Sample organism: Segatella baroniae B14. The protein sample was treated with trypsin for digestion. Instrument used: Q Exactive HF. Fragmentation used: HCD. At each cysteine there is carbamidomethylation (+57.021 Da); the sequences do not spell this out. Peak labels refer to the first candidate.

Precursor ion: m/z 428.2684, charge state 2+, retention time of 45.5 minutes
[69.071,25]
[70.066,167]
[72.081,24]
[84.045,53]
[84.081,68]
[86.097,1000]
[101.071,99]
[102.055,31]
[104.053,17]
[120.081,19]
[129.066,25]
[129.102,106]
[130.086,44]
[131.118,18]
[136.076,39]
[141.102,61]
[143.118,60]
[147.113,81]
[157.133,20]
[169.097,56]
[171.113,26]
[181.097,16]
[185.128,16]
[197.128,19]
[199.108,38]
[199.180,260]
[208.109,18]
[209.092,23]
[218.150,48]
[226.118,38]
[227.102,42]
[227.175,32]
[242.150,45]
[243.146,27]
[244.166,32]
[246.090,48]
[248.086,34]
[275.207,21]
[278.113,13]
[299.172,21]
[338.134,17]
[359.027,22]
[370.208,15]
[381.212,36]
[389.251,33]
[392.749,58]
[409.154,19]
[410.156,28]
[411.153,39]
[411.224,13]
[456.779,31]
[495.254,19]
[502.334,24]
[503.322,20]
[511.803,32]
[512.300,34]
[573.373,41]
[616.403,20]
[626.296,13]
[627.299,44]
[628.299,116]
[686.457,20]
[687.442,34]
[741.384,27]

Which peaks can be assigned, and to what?
70.066 → P immonium
84.081 → K-NH3 immonium
86.097 → L/I immonium
129.102 → y1-H2O
130.086 → y1-NH3
141.102 → a2
147.113 → y1
157.133 → internal AL-CO
169.097 → b2
185.128 → internal AL
392.749 → y8++
503.322 → y5
616.403 → y6
687.442 → y7

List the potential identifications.
APALATAIK [very strong, 98%]
Apparently also in the isolation window: AGIQPEIAINKK [z=3] - b2 129.066, b3 242.150, y2 275.207, b4 370.208, y3 389.251, y4 502.334, y5 573.373, y6 686.457